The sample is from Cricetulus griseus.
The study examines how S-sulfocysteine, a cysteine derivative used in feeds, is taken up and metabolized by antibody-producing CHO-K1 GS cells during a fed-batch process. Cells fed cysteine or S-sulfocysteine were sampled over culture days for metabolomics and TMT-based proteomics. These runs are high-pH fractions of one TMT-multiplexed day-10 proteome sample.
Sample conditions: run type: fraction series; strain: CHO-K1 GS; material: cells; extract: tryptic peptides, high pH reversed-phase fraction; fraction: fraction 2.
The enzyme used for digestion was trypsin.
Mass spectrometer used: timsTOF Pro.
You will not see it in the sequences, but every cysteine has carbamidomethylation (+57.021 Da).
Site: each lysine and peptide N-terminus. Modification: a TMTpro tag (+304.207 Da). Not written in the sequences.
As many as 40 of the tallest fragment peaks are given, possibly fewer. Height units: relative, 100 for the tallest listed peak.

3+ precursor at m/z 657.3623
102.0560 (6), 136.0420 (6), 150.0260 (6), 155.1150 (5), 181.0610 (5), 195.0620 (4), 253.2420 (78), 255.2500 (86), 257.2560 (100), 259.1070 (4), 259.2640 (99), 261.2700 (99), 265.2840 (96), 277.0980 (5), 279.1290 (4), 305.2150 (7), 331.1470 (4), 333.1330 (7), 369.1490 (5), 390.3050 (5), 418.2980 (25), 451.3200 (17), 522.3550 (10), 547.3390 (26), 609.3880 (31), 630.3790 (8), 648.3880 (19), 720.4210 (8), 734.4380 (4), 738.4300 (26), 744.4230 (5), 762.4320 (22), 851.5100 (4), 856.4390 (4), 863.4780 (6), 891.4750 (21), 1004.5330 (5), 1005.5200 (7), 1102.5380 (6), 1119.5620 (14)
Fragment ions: 451.3200 (y1 +K), 522.3550 (y2 +A), 609.3880 (y3 +S), 738.4300 (y4 +E), 851.5100 (y5 +L), 418.2980 (b1 +I), 547.3390 (b2 +E), 648.3880 (b3 +T), 762.4320 (b4 +N), 891.4750 (b5 +E), 1005.5200 (b6 +N), 1119.5620 (b7 +N), 720.4210 (y4-H2O), 630.3790 (b3-H2O), 744.4230 (b4-H2O), 1102.5380 (b7-NH3), 390.3050 (a1), 734.4380 (a4), 863.4780 (a5), 102.0560 (imm E), 305.2150 (cleaved tag)
Peptide matches:
1. IETNENNLESAK (confident)
Precursor mass error: +1.9 ppm
Share of listed intensity explained: 31%
Bond coverage: 11 of 11
Observed mass: 1969.065 Da